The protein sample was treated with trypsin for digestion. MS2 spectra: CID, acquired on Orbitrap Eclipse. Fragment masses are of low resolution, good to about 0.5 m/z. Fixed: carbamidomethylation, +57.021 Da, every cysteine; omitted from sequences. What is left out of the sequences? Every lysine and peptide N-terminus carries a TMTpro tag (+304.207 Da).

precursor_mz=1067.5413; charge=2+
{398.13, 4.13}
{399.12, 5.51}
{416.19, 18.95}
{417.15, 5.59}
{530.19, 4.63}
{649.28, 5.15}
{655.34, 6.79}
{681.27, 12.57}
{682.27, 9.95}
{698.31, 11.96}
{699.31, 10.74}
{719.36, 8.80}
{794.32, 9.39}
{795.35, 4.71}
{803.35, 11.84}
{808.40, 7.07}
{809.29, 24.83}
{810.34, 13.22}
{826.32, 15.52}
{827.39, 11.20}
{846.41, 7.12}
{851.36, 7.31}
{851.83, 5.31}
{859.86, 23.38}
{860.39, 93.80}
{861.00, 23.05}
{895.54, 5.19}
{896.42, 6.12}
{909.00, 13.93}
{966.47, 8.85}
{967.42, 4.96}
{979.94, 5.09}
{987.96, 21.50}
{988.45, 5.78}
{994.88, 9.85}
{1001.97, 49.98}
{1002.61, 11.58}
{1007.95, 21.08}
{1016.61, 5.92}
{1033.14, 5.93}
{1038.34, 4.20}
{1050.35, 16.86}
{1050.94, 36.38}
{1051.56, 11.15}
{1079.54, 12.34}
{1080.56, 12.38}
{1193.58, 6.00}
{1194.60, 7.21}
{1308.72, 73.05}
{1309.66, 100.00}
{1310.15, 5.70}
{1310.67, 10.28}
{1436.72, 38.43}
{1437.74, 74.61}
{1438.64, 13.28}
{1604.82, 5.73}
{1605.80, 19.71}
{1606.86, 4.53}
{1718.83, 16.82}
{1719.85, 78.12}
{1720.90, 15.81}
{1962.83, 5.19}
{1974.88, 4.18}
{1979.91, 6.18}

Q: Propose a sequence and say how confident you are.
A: RFWTAINDQPANPWN
Reliability: very high, 99%

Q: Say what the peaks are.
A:
398.13,y3-H2O
399.12,y3-NH3
416.19,y3
417.15,y3 M+1
530.19,y4
681.27,y6-NH3
698.31,y6
719.36,b9++
794.32,b3
795.35,b3 M+1
803.35,b11++
808.40,y7-H2O
809.29,y7-NH3
810.34,y7-NH3 M+1
826.32,y7
860.39,b12++
895.54,b4
966.47,b5
967.42,b5 M+1
1001.97,b14++
1038.34,y9-NH3
1079.54,b6
1193.58,b7
1308.72,b8
1436.72,b9
1604.82,b11
1718.83,b12